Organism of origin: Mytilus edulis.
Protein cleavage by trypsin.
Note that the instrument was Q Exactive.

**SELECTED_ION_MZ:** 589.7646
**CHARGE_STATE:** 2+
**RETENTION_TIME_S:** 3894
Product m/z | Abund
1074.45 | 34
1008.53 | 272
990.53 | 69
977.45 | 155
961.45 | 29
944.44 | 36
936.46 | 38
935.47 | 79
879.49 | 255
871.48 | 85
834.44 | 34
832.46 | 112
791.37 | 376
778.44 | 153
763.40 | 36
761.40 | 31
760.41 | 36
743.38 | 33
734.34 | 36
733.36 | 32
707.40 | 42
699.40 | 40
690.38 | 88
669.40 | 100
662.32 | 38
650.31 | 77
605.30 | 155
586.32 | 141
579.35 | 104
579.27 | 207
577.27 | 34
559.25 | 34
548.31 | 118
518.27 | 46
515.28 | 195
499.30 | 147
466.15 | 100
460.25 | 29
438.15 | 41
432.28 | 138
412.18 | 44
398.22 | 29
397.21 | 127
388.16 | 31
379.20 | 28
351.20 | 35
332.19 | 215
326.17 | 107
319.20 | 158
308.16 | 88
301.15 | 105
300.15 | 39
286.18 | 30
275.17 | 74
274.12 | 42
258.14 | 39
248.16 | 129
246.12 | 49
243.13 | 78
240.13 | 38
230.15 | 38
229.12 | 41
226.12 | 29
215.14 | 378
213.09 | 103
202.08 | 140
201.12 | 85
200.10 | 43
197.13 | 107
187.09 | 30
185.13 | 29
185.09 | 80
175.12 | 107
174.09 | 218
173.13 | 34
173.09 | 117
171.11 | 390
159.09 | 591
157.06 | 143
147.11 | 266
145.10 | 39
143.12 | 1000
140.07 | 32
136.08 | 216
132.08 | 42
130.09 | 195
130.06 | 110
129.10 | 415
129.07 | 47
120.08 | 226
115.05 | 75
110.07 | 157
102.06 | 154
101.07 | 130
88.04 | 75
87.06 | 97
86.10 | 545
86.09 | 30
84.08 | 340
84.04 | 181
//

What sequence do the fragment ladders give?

With a charge of 2+, the precursor at m/z 589.7646 amounts to 1177.515 Da as a neutral molecule.

y ladder, read from the C-terminal end, beginning with water plus a proton (19.018):
y1 147.11: +128.09 = K
y2 275.17: +128.06 = Q
y3 332.19: +57.02 = G
y4 518.27: +186.08 = W
y5 605.30: +87.03 = S
y? 791.37: +186.07 = perhaps W, or A + D, or E + G (order unknown)
y? 977.45: +186.08 = W
The whole peptide (MH+) lies 201.07 above the last y ion, matching perhaps N + S (order unknown)

b ions read from the N-terminal end; the starting point is a proton (1.007):
b2 202.08: +201.07 = perhaps N + S (order unknown)
b3 388.16: +186.08 = W

These singly charged ions give only part of the sequence: <201.07>W<186.07>SWGQK.

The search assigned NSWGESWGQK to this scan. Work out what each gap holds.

201.07: NS, 201.075 by calculation
186.07: GE, 186.064 by calculation
The peptide's calculated mass is 1177.515 Da.

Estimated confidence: 0.99
Peak labels: imm(W) = 159.09, y1-H2O+ = 129.10, y7+ = 791.37, imm(K-NH3) = 84.08, y1+ = 147.11, a2+ = 174.09, y3+ = 332.19, y1-NH3+ = 130.09, imm(E-H2O) = 84.04, y8+ = 977.45, y5+ = 605.30, imm(E) = 102.06, b2+ = 202.08, imm(Q) = 101.07, a1+ = 87.06, y2+ = 275.17, y4+ = 518.27, y2-NH3+ = 258.14, b3+ = 388.16